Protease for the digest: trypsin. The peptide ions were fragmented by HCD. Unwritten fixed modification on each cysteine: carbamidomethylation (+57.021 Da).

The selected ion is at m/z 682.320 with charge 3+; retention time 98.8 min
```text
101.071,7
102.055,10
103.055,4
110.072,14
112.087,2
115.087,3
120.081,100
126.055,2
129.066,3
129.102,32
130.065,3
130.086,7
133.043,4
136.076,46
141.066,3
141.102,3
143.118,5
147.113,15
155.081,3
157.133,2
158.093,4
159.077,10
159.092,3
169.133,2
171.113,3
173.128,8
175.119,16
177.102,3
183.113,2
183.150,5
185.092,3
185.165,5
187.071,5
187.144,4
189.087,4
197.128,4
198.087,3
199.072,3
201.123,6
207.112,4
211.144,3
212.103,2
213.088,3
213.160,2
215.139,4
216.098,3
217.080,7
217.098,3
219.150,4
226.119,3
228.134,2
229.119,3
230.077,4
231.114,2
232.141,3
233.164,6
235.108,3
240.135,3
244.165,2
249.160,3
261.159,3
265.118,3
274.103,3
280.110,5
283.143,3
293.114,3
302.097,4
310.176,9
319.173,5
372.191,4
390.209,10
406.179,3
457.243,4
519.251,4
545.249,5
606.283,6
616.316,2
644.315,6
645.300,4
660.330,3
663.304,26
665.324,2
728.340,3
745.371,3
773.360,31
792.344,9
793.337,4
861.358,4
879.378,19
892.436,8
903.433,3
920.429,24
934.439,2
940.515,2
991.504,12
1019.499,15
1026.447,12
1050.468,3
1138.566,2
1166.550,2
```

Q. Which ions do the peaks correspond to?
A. 175.119 -> y1 | 232.141 -> y2 | 319.173 -> y3 | 390.209 -> y4 | 519.251 -> y5 | 606.283 -> y6 | 663.304 -> y7 | 792.344 -> y8 | 879.378 -> y9 | 1026.447 -> y10 | 545.249 -> b4 | 644.315 -> b5 | 773.360 -> b6 | 920.429 -> b7 | 1019.499 -> b8 | 158.093 -> y1-NH3 | 645.300 -> y7-H2O | 120.081 -> b2-NH3++ | 892.436 -> a7 | 991.504 -> a8 | 141.066 -> internal-AS-H2O | 159.077 -> internal-AS | 187.071 -> internal-EG | 189.087 -> internal-SE-CO | 198.087 -> internal-ASG-H2O | 199.072 -> internal-SE-H2O | 201.123 -> internal-EV-CO | 207.112 -> internal-FS-CO | 216.098 -> internal-ASG | 217.080 -> internal-SE | 217.098 -> internal-FS-H2O | 229.119 -> internal-EV | 235.108 -> internal-FS | 274.103 -> internal-SEG | 102.055 -> E immonium | 112.087 -> R-NH3 immonium | 133.043 -> C(cam) immonium

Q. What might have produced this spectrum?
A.
1. RVCEVEFVFSEGSEASGR, probability 99%

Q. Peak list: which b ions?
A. b4, b5, b6, b7 and b8.

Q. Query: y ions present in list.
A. y1, y2, y3, y4, y5, y6, y7, y8, y9 and y10.